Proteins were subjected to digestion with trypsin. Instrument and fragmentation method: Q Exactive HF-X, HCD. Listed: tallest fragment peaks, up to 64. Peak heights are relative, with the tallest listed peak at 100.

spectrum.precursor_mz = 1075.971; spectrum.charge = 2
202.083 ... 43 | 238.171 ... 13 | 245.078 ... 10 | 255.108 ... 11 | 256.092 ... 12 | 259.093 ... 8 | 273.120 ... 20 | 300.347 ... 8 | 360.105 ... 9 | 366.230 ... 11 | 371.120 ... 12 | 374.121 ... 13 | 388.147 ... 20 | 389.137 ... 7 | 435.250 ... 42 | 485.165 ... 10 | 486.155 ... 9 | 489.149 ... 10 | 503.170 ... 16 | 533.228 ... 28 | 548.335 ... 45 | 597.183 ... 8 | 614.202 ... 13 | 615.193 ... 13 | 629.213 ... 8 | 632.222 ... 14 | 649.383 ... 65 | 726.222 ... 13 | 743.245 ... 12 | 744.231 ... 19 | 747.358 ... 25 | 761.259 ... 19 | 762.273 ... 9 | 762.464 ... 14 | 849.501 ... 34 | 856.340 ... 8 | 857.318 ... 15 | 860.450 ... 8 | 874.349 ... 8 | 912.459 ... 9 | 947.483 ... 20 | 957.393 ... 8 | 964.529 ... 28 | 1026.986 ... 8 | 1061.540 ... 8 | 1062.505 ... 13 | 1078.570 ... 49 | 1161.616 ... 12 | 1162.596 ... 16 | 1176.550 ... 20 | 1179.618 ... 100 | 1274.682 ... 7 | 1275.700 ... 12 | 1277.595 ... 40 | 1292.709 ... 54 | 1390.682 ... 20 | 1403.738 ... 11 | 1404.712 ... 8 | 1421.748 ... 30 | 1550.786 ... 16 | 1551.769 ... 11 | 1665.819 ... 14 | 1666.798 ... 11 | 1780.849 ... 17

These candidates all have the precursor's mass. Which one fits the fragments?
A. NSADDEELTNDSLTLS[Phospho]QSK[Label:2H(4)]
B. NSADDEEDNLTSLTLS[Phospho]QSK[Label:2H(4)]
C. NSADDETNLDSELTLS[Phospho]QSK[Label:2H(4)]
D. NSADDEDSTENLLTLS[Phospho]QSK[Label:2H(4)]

NSADDEELTNDSLTLS[Phospho]QSK[Label:2H(4)], listed as A. Match counts for b and y ions: 17 for A, 14 for B, 10 for C and 11 for D.

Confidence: 95%
Ion assignments:
y2	238.171
y3	366.230
y4	533.228
y6	747.358
y7	860.450
y8	947.483
y9	1062.505
y10	1176.550
y11	1277.595
y12	1390.682
b2	202.083
b3	273.120
b4	388.147
b5	503.170
b6	632.222
b7	761.259
b8	874.349
y4-H3PO4	435.250
y5-H3PO4	548.335
y6-H3PO4	649.383
y7-H3PO4	762.464
y8-H3PO4	849.501
y9-H3PO4	964.529
y10-H3PO4	1078.570
y11-H3PO4	1179.618
y12-H3PO4	1292.709
y13-H3PO4	1421.748
y14-H3PO4	1550.786
y15-H3PO4	1665.819
y16-H3PO4	1780.849
b3-H2O	255.108
b3-NH3	256.092
b4-NH3	371.120
b5-H2O	485.165
b5-NH3	486.155
b6-H2O	614.202
b6-NH3	615.193
b7-H2O	743.245
b7-NH3	744.231
b8-H2O	856.340
b8-NH3	857.318
b9-H2O	957.393
precursor-H3PO4 2+	1026.986
int DE	245.078
int EE	259.093
int DDE	360.105
int DEE	374.121
int DDEE	489.149